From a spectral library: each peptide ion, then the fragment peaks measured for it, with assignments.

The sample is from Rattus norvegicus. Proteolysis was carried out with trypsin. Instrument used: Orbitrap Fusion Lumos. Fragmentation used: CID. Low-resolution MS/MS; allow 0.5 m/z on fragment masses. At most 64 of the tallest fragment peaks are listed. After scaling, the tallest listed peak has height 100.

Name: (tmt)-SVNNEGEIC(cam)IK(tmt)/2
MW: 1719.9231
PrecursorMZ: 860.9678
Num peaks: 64
317.24 8 b1
376.20 22 y1
416.28 9 b2
489.34 11 y2
530.35 13 b3
644.32 12 b4
645.24 4 b4 13C
649.40 25 y3
745.45 7
762.51 26 y4
773.42 25 b5
782.24 7
783.07 8
784.14 4
804.24 6
806.66 14
815.35 10
820.54 9
825.81 6
828.25 5
829.19 4
830.40 10 b6
831.20 8
834.32 6
837.84 5
838.83 7
839.88 8
840.75 6
842.95 12
843.78 13
844.78 19
845.71 11
847.03 9
847.78 6
849.08 12
849.89 10
850.69 5
852.31 100 parent-H2O++
891.54 5 y5
923.33 4
924.17 5
931.55 4
943.37 4
948.56 45 y6
959.59 41 b7
1059.60 8 y7-H2O
1072.55 27 b8
1077.59 15 y7
1141.49 8
1191.69 14 y8
1232.61 18 b9
1254.68 5
1305.75 22 y9
1345.80 25 b10
1363.72 6
1404.79 10 y10
1420.72 5
1491.83 15
1546.84 6
1562.72 6
1563.82 27
1564.84 16
1565.83 16
1566.90 16
How sure: almost certain, 99%

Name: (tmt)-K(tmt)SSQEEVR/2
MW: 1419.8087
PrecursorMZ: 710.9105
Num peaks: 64
230.18 4
274.18 40 y2
403.24 9 y3
508.17 5
509.85 6
552.65 3
560.43 4
574.31 34 b6++
574.98 3
587.42 14 b1
596.88 16
605.61 3
623.82 29 b7++
632.04 23
632.83 26
646.23 4
647.25 3
649.83 3
653.65 5
654.35 4
656.35 4 b2-H2O
657.57 5 b2-NH3
670.62 3
672.04 14
674.68 12
679.23 8
680.77 56
681.90 10
686.90 7
687.95 7
688.88 7
689.82 6
691.88 4
692.89 61
693.88 13
695.71 17
699.71 4
701.25 10
702.19 100 parent-H2O++
703.01 3
704.55 6
726.20 4
728.81 21
746.89 4
747.59 4
760.39 3
761.31 4
834.37 21 y7
843.01 4
889.57 5 b4
987.42 5
990.51 6
1018.60 25 b5
1119.62 10 a6
1146.57 4
1147.70 99 b6
1191.69 9
1245.78 9
1246.68 29 b7
1247.52 4 b7 13C
1262.75 33
1263.72 31
1264.74 42
1265.74 6
How sure: almost certain, 99%